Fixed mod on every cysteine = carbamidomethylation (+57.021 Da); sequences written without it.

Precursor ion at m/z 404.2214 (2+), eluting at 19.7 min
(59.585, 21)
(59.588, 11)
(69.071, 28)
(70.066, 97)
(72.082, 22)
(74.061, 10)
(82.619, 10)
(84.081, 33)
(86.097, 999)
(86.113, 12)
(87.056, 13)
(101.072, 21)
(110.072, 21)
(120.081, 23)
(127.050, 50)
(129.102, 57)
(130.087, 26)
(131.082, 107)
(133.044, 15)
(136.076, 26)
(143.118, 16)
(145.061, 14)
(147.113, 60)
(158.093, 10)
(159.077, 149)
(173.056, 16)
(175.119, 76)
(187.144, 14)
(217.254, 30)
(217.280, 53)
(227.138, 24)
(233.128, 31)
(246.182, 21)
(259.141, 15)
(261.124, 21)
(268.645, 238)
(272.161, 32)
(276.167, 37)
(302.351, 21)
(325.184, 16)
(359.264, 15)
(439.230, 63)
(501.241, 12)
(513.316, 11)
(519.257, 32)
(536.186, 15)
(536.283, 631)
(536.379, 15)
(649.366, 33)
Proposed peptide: SAIPYTR
Probability correct: 99%
Lower-ranked matches: none in contention
Modified residues: none; Mass error: -0.5 ppm; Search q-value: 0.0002; Measured neutral mass: 806.428 Da; Stretches of unproven order: S1-A2
What each peak is:
m/z 175.119: y1 +R
m/z 276.167: y2 +T
m/z 439.230: y3 +Y
m/z 536.283: y4 +P
m/z 268.645: y4^2
m/z 649.366: y5 +I
m/z 325.184: y5^2
m/z 159.077: b2 +SA
m/z 272.161: b3 +I
m/z 158.093: y1-NH3
m/z 259.141: y2-NH3
m/z 519.257: y4-NH3
m/z 131.082: a2
m/z 233.128: int(PY-CO)
m/z 261.124: int(PY)
m/z 70.066: Imm-P
m/z 74.061: Imm-T
m/z 86.097: Imm-L/I
m/z 136.076: Imm-Y

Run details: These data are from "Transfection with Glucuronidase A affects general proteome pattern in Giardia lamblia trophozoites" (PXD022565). Source species: Giardia duodenalis assemblage B. Recorded for this sample: strain: WBC6; material: trophozoites; genotype: wild type (untransfected); medium: modified TYI-S-33. Proteins were cut into peptides with trypsin. Instrument: Q Exactive HF; fragmentation: HCD.